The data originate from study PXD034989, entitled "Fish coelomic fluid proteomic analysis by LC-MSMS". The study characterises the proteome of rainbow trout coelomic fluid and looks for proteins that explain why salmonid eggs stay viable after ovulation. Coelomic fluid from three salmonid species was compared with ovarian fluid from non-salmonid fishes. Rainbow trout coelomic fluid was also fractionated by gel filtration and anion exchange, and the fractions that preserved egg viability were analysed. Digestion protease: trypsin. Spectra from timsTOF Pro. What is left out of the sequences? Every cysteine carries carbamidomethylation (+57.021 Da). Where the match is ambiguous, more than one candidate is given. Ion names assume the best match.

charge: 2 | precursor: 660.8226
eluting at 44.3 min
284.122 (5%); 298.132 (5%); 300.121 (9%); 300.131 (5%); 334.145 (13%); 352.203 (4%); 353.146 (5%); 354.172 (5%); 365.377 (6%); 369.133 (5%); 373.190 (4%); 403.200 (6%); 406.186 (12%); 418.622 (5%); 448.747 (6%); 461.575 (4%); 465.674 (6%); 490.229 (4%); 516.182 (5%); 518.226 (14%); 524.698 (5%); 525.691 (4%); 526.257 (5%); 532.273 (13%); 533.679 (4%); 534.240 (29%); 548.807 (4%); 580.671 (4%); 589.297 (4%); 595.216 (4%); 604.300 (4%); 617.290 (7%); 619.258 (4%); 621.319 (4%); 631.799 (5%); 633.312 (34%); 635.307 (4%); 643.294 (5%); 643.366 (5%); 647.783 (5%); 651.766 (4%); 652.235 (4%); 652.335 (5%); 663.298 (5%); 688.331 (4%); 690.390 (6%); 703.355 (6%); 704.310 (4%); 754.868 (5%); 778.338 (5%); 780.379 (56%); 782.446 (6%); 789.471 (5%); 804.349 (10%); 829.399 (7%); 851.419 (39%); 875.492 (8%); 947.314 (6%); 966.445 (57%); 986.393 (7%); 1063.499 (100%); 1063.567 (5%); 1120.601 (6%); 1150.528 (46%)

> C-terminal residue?
Arginine, i.e. R.

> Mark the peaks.
y3 +ACR at 406.186, y4 +Q at 534.240, y5 +V at 633.312, y6 +F at 780.379, y7 +A at 851.419, y8 +D at 966.445, y9 +P at 1063.499, y10 +S at 1150.528, b7 at 688.331, PDA internal at 284.122, SPD internal at 300.121

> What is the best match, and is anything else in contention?
AVSPDAFVQACR
How sure: high

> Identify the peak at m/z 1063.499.
m/z 1063.499, ion y9, the last 9 residues (PDAFVQACR), charge 1+.

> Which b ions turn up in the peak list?
b7.

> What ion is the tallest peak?
The annotation at m/z 1063.499 is y9, which stands for the last 9 residues (PDAFVQACR), charge 1+.

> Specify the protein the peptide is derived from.
VWFD domain-containing protein (A0A8K9XE66, Oncorhynchus mykiss), residues 4134 to 4145 (other genes whose proteins hold it: 6).